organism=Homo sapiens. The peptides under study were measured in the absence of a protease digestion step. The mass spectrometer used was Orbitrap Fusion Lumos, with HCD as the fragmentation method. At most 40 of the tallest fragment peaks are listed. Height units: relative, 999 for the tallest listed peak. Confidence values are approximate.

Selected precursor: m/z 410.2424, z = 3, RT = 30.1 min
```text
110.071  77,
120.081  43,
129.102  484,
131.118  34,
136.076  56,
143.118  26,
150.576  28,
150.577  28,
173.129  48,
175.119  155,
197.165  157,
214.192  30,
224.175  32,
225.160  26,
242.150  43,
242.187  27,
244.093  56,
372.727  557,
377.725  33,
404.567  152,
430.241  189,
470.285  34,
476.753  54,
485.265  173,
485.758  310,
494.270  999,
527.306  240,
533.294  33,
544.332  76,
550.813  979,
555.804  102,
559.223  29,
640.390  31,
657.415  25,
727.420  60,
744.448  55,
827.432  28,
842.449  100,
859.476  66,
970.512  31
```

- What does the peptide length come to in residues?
  11 residues in total.

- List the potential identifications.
  KIQDSLGGRVR (confident)

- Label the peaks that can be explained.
  175.119	y1
214.192	a2
224.175	b2-H2O
225.160	b2-NH3
242.150	internal IQ
242.187	b2
244.093	internal QD
372.727	y7^2+
404.567	precursor-NH3^3+
430.241	y8^2+
470.285	y4-NH3
485.758	y9-NH3^2+
494.270	y9^2+
527.306	y5-NH3
544.332	y5
550.813	y10^2+
640.390	y6-NH3
657.415	y6
727.420	y7-NH3
744.448	y7
842.449	y8-NH3
859.476	y8
970.512	y9-NH3